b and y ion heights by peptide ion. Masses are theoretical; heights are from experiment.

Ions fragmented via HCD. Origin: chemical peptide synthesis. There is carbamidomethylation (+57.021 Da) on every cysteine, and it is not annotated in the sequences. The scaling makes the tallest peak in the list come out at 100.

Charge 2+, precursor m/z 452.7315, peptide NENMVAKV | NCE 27
118.086	79	y1
244.093	73	b2
246.181	57	y2
317.218	59	y3
358.136	23	b3
416.287	37	y4
489.176	18	b4
547.327	35	y5
661.370	100	y6
790.413	26	y7

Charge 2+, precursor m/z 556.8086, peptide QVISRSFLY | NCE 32
182.081	43	y1
228.134	13	b2
295.165	12	y2
341.218	1	b3
466.272	6	b8(2+)
671.383	2	b6
685.367	4	y5
772.399	40	y6
818.452	10	b7
885.483	100	y7
931.536	8	b8
984.551	8	y8

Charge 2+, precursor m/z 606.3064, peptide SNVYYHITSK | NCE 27
147.113	12	y1
202.082	89	b2
234.145	6	y2
301.151	40	b3
335.193	13	y3
448.277	11	y4
456.235	10	y7(2+)
464.214	7	b4
505.769	27	y8(2+)
562.790	5	y9(2+)
585.336	25	y5
748.399	51	y6
764.336	5	b6
877.420	9	b7
911.462	100	y7
978.468	5	b8
1010.531	25	y8

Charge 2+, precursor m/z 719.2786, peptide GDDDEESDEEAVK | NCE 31
147.113	33	y1
173.056	33	b2
246.181	16	y2
288.083	28	b3
317.218	22	y3
403.110	18	b4
446.261	13	y4
532.152	13	b5
575.304	20	y5
690.330	25	y6
777.362	100	y7
906.405	71	y8
1035.448	33	y9
1150.475	19	y10
1265.502	11	y11

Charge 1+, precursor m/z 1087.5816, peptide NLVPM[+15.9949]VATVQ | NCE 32
147.076	16	y1
228.134	43	b2
246.145	9	y2
327.203	44	b3
347.193	6	y3
418.230	11	y4
424.255	8	b4
517.298	11	y5
571.291	18	b5
670.359	8	b6
741.396	4	b7
761.386	100	y7
842.444	7	b8
860.455	3	y8
941.512	3	b9